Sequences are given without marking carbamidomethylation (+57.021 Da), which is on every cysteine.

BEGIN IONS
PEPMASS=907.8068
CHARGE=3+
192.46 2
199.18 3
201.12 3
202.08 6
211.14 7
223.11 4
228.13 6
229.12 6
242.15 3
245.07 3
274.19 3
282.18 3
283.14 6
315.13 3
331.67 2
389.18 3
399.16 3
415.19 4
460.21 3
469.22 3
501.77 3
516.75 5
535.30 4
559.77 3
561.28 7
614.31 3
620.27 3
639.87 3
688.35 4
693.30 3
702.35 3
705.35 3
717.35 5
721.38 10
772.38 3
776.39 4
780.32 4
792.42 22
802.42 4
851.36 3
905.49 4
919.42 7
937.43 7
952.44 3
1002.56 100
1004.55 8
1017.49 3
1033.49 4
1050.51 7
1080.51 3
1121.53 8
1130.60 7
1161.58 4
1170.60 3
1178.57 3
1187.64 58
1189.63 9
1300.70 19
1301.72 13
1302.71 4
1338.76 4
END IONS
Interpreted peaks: y2 +VR 274.19, y4 +NF 535.30, y5 +W 721.38, y6 +A 792.42, y7 +L 905.49, y8 +P 1002.56, y8++ 501.77, y9 +Q 1130.60, y10 +G 1187.64, y11 +I 1300.70, b3 +QDA 315.13, b7 717.35, b9 +GY 937.43, b10 +I 1050.51, b11 +A 1121.53, y10-NH3 1170.60, b4-NH3 399.16, b9-H2O 919.42, b10-NH3 1033.49, internal SN 202.08, internal PL 211.14, internal PLA 282.18, internal GQP 283.14
Best hit: QDATSTIGYIASNVIGQPLAWNFVR
P(correct): 99%
Could also be: none
Modified residues: none | Elemental formula: C123H189N33O37 | Mass error: +2.3 ppm | Backbone bonds with an ion: 14 of 24 | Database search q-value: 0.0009 | Protein: Aminopeptidase N (anpepa, A0A8N7TCP8) | Position in protein: 850-874 | Organism: Danio rerio | Neutral mass: 2720.399 Da | Residues the ladder does not order: Q1-A3, T4-I7, G8-Y9, S12-V14, N22-F23, V24-R25

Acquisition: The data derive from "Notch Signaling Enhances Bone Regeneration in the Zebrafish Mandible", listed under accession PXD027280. The sample under study is from Danio rerio. Sample details: material: regenerating mandible tissue. Proteins were digested with trypsin. Measured on Q Exactive HF. The software merged each recognised isotope cluster into one peak at charge 1.